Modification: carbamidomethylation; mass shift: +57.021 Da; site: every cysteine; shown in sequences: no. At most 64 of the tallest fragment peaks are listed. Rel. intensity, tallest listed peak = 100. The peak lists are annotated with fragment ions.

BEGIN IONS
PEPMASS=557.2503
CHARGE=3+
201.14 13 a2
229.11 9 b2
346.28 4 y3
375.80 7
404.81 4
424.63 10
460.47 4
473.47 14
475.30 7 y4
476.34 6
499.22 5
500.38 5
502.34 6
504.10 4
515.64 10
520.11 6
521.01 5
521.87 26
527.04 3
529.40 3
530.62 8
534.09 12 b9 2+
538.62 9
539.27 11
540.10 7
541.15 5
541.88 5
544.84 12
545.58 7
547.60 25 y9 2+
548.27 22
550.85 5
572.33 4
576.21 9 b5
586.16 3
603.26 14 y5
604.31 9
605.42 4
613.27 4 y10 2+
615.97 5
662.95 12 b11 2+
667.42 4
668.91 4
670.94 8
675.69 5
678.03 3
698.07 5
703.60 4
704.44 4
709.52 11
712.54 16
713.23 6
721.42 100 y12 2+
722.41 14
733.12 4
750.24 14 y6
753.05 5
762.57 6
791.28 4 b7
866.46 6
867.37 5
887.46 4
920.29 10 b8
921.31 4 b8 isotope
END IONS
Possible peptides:
* DISEMSQEFQEAQK (99%)
Modifications: none; Chemical formula: C69H108N18O28S; Precursor error: -0.6 ppm; Explained intensity: 41%; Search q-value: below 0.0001; Protein match: NAD(P) transhydrogenase, mitochondrial (CGI_10012611, K1QU53); Residues: 481-494; Measured neutral mass: 1668.729 Da; Order not shown by the fragments: D1-I2, S3-E4, S6-Q7, A12-K14

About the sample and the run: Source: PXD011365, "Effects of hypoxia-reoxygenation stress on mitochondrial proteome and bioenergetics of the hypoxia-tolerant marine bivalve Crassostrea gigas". Biological source: Magallana gigas. The sample: material: gill mitochondria; extract: phosphoprotein-enriched mitochondrial proteins. Digested with trypsin. Fragments were measured at unit resolution, so match them within 0.5 m/z.